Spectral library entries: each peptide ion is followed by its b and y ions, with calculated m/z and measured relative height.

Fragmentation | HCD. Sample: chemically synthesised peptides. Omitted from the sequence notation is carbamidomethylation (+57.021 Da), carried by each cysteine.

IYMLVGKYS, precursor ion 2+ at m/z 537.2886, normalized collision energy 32
106.050[48] [y1] 269.113[127] [y2] 277.153[999] [y5 2+] 277.155[999] [b2] 333.695[6] [y6 2+]
397.208[175] [y3] 399.215[10] [y7 2+] 408.195[394] [b3] 454.230[522] [y4] 521.279[51] [b4]
553.298[432] [y5] 620.348[17] [b5] 666.382[302] [y6] 677.369[8] [b6] 797.423[408] [y7]
960.486[126] [y8] 968.527[11] [b8]

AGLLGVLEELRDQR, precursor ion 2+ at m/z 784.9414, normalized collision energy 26
175.119[77] [y1] 242.150[22] [b3] 303.178[999] [y2] 355.234[10] [b4] 412.255[8] [b5]
418.204[28] [y3] 511.324[34] [b6] 607.828[10] [y10 2+] 687.390[42] [y5] 753.451[15] [b8]
816.432[45] [y6] 945.475[11] [y7] 1058.559[13] [y8] 1151.678[11] [b11] 1266.705[806] [b12]
1394.764[27] [b13]

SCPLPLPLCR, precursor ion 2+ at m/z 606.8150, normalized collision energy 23
175.119[23] [y1] 248.070[637] [b2] 345.123[96] [b3] 378.215[230] [y6 2+] 434.757[9] [y7 2+]
448.234[5] [y3] 458.207[312] [b4] 483.284[999] [y8 2+] 545.286[165] [y4] 563.299[35] [y9 2+]
658.370[25] [y5] 668.344[124] [b6] 755.423[890] [y6] 765.396[15] [b7] 868.507[32] [y7]
965.560[569] [y8]

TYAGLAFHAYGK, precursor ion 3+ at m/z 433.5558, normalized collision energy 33
147.113[402] [y1] 204.134[782] [y2] 265.118[695] [b2] 288.150[331] [y5 2+] 336.155[64] [b3]
361.685[289] [y6 2+] 367.198[719] [y3] 393.177[15] [b4] 397.203[591] [y7 2+] 438.235[982] [y4]
453.745[322] [y8 2+] 482.256[564] [y9 2+] 517.775[368] [y10 2+] 548.267[20] [b10 2+] 575.294[926] [y5]
577.298[49] [b6] 599.306[35] [y11 2+] 722.362[809] [y6] 724.366[79] [b7] 793.399[999] [y7]
906.483[120] [y8] 963.505[190] [y9] 1034.542[48] [y10]

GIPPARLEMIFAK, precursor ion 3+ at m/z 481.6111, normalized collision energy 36
147.113[681] [y1] 171.113[165] [b2] 183.113[24] [y3 2+] 218.150[485] [y2] 365.218[300] [y3]
478.302[35] [y4] 539.807[73] [y9 2+] 588.334[999] [y10 2+] 609.343[24] [y5] 636.860[345] [y11 2+]
851.470[28] [y7] 1175.661[93] [y10]

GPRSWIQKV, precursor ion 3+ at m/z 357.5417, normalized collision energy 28
118.086[286] [y1] 155.081[127] [b2] 244.166[45] [y4 2+] 246.181[522] [y2] 292.651[211] [b5 2+]
349.193[19] [b6 2+] 374.240[275] [y3] 398.215[245] [b4] 458.772[54] [y7 2+] 487.324[245] [y4]
507.298[18] [y8 2+] 584.294[999] [b5] 697.378[125] [b6] 825.437[70] [b7]

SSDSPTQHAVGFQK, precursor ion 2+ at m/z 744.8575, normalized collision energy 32
147.113[389] [y1] 175.071[312] [b2] 275.171[276] [y2] 290.098[374] [b3] 377.130[320] [b4]
422.240[145] [y3] 474.183[186] [b5] 479.261[769] [y4] 508.270[104] [y9 2+] 556.796[999] [y10 2+]
575.231[49] [b6] 578.330[339] [y5] 600.312[959] [y11 2+] 649.367[431] [y6] 657.826[257] [y12 2+]
671.805[35] [b13 2+] 701.341[115] [y13 2+] 703.289[60] [b7] 786.426[576] [y7] 840.348[224] [b8]
911.385[323] [b9] 914.484[135] [y8] 1010.454[319] [b10] 1015.532[249] [y9] 1067.475[154] [b11]
1112.585[665] [y10] 1199.617[124] [y11] 1214.544[238] [b12] 1314.644[86] [y12] 1342.602[105] [b13]

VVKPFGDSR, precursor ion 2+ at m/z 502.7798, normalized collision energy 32
175.119[27] [y1] 199.144[44] [b2] 262.151[261] [y2] 327.239[5] [b3] 339.664[90] [y6 2+]
377.178[4] [y3] 403.711[227] [y7 2+] 424.292[4] [b4] 434.199[27] [y4] 453.246[10] [y8 2+]
581.268[65] [y5] 678.321[999] [y6] 743.409[14] [b7] 806.416[150] [y7] 905.484[10] [y8]

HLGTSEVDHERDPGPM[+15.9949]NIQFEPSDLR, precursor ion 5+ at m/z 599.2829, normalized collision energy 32
175.119[96] [y1] 251.150[199] [b2] 288.203[452] [y2] 294.161[231] [y5 2+] 308.172[9] [b3]
313.151[5] [b6 2+] 403.230[41] [y3] 409.219[14] [b4] 459.544[29] [b12 3+] 488.728[13] [b9 2+]
490.262[92] [y4] 496.251[11] [b5] 510.903[120] [b14 3+] 543.253[48] [b15 3+] 553.249[16] [b10 2+]
587.315[999] [y5] 592.265[278] [b16 3+] 625.294[43] [b6] 630.280[656] [b17 3+] 667.974[190] [b18 3+]
683.327[10] [y11 2+] 688.813[133] [b12 2+] 710.660[192] [b19 3+] 716.357[79] [y6] 724.362[27] [b7]
737.339[25] [b13 2+] 759.683[14] [b20 3+] 760.364[16] [y13 2+] 765.850[104] [b14 2+] 839.389[44] [b8]
863.426[149] [y7] 887.894[57] [b16 2+] 944.916[99] [b17 2+] 976.448[17] [b9] 991.484[28] [y8]
1065.487[24] [b19 2+] 1376.619[19] [b12]

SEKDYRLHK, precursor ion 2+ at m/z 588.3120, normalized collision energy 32
147.113[385] [y1] 217.082[190] [b2] 284.172[145] [y2] 345.177[41] [b3] 358.714[39] [y5 2+]
397.256[51] [y3] 416.227[106] [y6 2+] 446.730[28] [b7 2+] 460.204[336] [b4] 480.275[905] [y7 2+]
515.259[667] [b8 2+] 544.796[116] [y8 2+] 553.357[115] [y4] 716.420[696] [y5] 779.368[123] [b6]
831.447[999] [y6] 892.452[148] [b7] 959.542[354] [y7] 1029.511[504] [b8]

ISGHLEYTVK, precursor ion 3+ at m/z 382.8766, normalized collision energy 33
147.113[924] [y1] 201.123[90] [b2] 246.181[341] [y2] 320.171[21] [y5 2+] 347.229[189] [y3]
395.204[316] [b4] 445.243[999] [y7 2+] 473.753[272] [y8 2+] 510.292[219] [y4] 517.269[954] [y9 2+]
637.330[21] [b6] 639.335[393] [y5] 752.419[661] [y6] 800.394[24] [b7] 889.478[39] [y7]

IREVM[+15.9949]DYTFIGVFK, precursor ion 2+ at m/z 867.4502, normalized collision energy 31
147.113[522] [y1] 294.181[999] [y2] 450.271[335] [y4] 563.355[188] [y5] 586.276[211] [b9 2+]
671.329[263] [b11 2+] 732.858[170] [y12 2+] 1171.545[162] [b9] 1284.629[184] [b10] 1341.651[317] [b11]
1440.719[323] [b12]

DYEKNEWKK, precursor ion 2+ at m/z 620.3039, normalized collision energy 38
147.113[999] [y1] 275.208[492] [y2] 279.098[554] [b2] 461.287[398] [y3] 704.373[719] [y5]
832.468[468] [y6] 961.510[736] [y7]